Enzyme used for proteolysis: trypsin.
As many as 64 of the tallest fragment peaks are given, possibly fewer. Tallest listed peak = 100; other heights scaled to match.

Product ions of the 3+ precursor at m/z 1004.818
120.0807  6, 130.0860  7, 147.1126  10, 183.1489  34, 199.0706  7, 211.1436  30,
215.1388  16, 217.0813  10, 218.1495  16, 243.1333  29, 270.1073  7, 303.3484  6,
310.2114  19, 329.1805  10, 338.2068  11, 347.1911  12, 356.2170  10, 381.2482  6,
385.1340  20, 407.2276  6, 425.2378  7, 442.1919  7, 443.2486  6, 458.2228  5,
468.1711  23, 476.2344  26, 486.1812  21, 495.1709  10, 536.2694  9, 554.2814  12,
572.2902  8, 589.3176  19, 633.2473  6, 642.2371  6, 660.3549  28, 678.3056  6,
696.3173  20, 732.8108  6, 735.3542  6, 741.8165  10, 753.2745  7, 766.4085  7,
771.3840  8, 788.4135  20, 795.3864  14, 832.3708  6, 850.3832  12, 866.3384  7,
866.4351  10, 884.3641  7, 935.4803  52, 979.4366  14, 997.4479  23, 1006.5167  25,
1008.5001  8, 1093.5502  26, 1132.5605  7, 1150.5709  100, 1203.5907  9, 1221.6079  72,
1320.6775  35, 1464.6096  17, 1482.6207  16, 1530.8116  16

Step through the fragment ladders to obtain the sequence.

Precursor (3+) at m/z 1004.818: neutral mass 3011.432 Da.

y series, C-terminal residue first, counted from water plus a proton (19.018):
y1 147.1126: +128.0948 = K
y2 218.1495: +71.0369 = A
y3 347.1911: +129.0416 = E
y4 476.2344: +129.0433 = E
y5 589.3176: +113.0832 = L/I
y6 660.3549: +71.0373 = A
y7 788.4135: +128.0586 = Q
y8 935.4803: +147.0668 = F
y9 1006.5167: +71.0364 = A
y10 1093.5502: +87.0335 = S
y11 1150.5709: +57.0207 = G
y12 1221.6079: +71.0370 = A
y13 1320.6775: +99.0696 = V
y15 1530.8116: +210.1341 = possibly L/I + P
Subtract the last y ion from the whole peptide (MH+): 1481.63 = an unassigned stretch

Take a proton (1.007) as the start and read the b series from the N-terminus:
b2 243.1333: +242.1260 = possibly E + L/I, or K + N
b3 356.2170: +113.0837 = L/I
b4 443.2486: +87.0316 = S
b5 572.2902: +129.0416 = E
b6 735.3542: +163.0640 = Y
b7 850.3832: +115.0290 = D
b8 997.4479: +147.0647 = F
b ion 1482.6207: +485.1728 = an unassigned stretch

Combined: [242.1260]LSEYDF[485.1728][210.1341]VAGSAFQALEEAK. These steps give only the mass of each gap. I and L are not distinguished.

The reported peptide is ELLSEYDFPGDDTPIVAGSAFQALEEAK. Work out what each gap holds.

242.1260: EL, 242.127 by calculation
485.1728: PGDDT, 485.176 by calculation
210.1341: PI, 210.137 by calculation
Peptide mass: 3011.429 Da (calculated).

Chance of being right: 99%
Identified fragments:
y1 147.11
y2 218.15
y3 347.19
y4 476.23
y5 589.32
y6 660.35
y7 788.41
y8 935.48
y9 1006.52
y10 1093.55
y11 1150.57
y12 1221.61
y13 1320.68
y15 1530.81
y20²⁺ 1008.50
b2 243.13
b3 356.22
b4 443.25
b5 572.29
b6 735.35
b7 850.38
b8 997.45
b13 1482.62
y1-NH3 130.09
y3-H2O 329.18
y4-H2O 458.22
y7-NH3 771.38
y11-H2O 1132.56
y12-H2O 1203.59
b3-H2O 338.21
b4-H2O 425.24
b5-H2O 554.28
b7-H2O 832.37
b8-H2O 979.44
b13-H2O 1464.61
a2 215.14
PI-CO internal 183.15
SE-H2O internal 199.07
PI internal 211.14
SE internal 217.08
PGD internal 270.11
PIV internal 310.21
PIVA internal 381.25
PGDD internal 385.13
PGDDT internal 486.18
SEYD internal 495.17
immonium F 120.08